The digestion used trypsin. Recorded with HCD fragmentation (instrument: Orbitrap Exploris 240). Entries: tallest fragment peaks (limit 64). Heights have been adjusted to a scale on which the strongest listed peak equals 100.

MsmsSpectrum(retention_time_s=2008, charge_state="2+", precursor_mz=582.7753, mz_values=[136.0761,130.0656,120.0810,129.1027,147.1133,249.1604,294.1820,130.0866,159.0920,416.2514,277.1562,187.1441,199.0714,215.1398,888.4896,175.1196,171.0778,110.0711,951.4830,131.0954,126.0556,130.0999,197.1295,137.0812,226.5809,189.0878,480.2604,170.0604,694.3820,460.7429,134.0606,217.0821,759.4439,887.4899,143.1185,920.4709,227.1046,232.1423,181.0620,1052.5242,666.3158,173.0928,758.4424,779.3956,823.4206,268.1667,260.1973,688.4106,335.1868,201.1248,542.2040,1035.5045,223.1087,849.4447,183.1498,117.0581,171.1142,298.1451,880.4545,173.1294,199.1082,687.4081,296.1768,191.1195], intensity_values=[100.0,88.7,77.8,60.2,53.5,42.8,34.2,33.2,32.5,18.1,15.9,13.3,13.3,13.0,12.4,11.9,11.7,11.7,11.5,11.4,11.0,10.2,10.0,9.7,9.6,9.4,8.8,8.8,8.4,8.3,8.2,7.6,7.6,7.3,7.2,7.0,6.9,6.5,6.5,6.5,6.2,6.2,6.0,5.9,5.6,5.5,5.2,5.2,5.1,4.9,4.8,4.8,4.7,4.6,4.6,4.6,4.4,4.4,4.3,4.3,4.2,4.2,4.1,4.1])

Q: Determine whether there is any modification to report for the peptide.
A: Modifications to report: none.

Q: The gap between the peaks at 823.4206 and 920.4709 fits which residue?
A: The step is 97.0503; proline (P) has residue mass 97.0528 and matches it.

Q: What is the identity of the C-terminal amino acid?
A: Lysine (K)

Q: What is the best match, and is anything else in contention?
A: EDPEAFSELK
Certainty: 0.99

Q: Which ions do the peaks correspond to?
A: immonium F 120.0810, y1-H2O 129.1027, y1-NH3 130.0866, y1 147.1133, a2 217.0821, y2 260.1973, y8^2 460.7429, b5 542.2040, y6 694.3820, y7 823.4206, y8 920.4709, y9 1035.5045